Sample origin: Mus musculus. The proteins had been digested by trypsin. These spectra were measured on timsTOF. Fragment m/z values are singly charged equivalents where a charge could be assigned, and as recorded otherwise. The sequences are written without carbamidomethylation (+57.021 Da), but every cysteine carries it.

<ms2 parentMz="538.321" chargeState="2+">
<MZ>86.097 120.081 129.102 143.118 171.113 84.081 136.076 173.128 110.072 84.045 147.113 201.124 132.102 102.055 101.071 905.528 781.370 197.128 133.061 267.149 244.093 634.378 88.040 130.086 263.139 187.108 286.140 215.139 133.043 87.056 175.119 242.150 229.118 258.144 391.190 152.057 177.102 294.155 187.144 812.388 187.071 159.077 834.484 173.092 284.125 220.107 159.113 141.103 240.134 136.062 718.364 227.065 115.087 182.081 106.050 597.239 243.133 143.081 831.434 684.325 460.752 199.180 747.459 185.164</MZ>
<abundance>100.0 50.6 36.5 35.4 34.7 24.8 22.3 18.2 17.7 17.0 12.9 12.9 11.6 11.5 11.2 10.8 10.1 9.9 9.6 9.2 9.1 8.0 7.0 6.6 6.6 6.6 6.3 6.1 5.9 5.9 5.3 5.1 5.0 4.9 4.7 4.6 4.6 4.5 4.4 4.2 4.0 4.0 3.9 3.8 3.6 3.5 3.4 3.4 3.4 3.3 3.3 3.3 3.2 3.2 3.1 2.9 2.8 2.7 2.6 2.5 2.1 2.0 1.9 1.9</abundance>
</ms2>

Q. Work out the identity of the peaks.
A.
| m/z | ion |
|---|---|
| 147.11 | y1 +K |
| 634.38 | y6 |
| 747.46 | y7 +L |
| 834.48 | y8 +S |
| 905.53 | y9 +A |
| 171.11 | b2 +VA |
| 242.15 | b3 +A |
| 129.10 | y1-H2O |
| 130.09 | y1-NH3 |
| 143.12 | a2 |
| 84.08 | immonium K-NH3 |
| 86.10 | immonium L/I |

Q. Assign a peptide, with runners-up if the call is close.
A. VAASLATTLTK, 0.99

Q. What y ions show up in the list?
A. y1, y6, y7, y8 and y9.

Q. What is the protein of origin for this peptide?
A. Coatomer subunit beta (Copb1, Q9JIF7), residues 553 to 563.